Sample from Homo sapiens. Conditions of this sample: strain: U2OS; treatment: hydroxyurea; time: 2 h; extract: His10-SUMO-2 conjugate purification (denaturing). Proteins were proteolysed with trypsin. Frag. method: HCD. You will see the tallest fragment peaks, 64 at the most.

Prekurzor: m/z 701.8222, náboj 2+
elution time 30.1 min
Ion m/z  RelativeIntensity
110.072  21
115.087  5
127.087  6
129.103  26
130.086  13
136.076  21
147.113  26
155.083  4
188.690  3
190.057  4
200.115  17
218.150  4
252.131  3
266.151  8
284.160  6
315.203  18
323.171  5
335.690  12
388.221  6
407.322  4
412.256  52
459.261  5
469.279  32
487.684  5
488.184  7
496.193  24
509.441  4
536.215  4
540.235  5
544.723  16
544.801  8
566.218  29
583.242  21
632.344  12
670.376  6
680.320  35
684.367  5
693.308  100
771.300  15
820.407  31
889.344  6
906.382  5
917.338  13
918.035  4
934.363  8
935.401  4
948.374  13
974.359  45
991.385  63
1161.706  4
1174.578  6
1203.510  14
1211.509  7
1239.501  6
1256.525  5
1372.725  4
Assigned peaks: y1 (147.11) | y2 (218.15) | y3 (315.20) | y4 (412.26) | y5 (469.28) | y6 (632.34) | y8 (820.41) | y11 (1203.51) | b1 (200.12) | b4 (583.24) | b6 (771.30) | b7 (934.36) | b8 (991.39) | b8 2+ (496.19) | b9 2+ (544.72) | b11 (1256.53) | y1-H2O (129.10) | y1-NH3 (130.09) | b4-NH3 (566.22) | b7-NH3 (917.34) | b8-NH3 (974.36) | b8-NH3 2+ (487.68) | b9-NH3 2+ (536.22) | b11-NH3 (1239.50) | precursor-NH3 2+ (693.31) | internal GP-CO (127.09) | internal GP (155.08) | internal PPA (266.15) | internal GPPA (323.17) | H immonium (110.07) | Y immonium (136.08)
Best match: [Carbamyl]-RHMDGMYGPPAK
How sure: firm
Share of listed intensity explained: 79%
Bonds covered: 8 of 11
Organism: Homo sapiens
Observed mass: 1401.630 Da
Stretches of unproven order: H2-D4, G5-M6